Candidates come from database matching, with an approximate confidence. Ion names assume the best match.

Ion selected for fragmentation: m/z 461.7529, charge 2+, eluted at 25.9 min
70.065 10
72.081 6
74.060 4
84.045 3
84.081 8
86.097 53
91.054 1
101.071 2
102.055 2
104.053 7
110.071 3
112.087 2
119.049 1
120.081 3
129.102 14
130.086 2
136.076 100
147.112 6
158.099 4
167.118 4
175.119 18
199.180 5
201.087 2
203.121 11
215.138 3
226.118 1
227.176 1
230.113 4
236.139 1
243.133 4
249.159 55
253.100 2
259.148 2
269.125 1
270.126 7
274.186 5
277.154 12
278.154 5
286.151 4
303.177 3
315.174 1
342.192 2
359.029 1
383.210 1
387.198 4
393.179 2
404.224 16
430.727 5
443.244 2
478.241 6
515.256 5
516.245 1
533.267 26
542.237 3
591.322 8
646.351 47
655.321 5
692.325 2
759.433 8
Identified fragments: y1 = 175.119; y2 = 303.177; y3 = 404.224; y4 = 533.267; y5 = 646.351; y6 = 759.433; b2 = 277.154; y2-NH3 = 286.151; y3-NH3 = 387.198; y4-H2O = 515.256; y4-NH3 = 516.245; a2 = 249.159; int. LI-CO = 199.180; int. IE-CO = 215.138; int. LI = 227.176; int. TQ = 230.113; int. IE = 243.133; immonium T = 74.060; immonium E-H2O = 84.045; immonium L/I = 86.097; immonium Q = 101.071; immonium E = 102.055; immonium R-NH3 = 112.087; immonium Y = 136.076
Sequence: YLIETQR
Certainty: 0.99
Other possibilities: none found
Molecular formula: C41H67N11O13 | Explained intensity: 72% | Backbone bonds with an ion: 6 of 6 | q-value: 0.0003 | Observed mass: 921.491 Da | Residues whose order the peaks leave open: none

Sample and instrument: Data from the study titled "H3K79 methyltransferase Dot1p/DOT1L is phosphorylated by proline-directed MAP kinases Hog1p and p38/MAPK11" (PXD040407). Derived from Saccharomyces cerevisiae. Sample details: material: purified Dot1p protein (gel band). The peptides result from digestion with trypsin. Measurements were performed with Q Exactive HF as the instrument.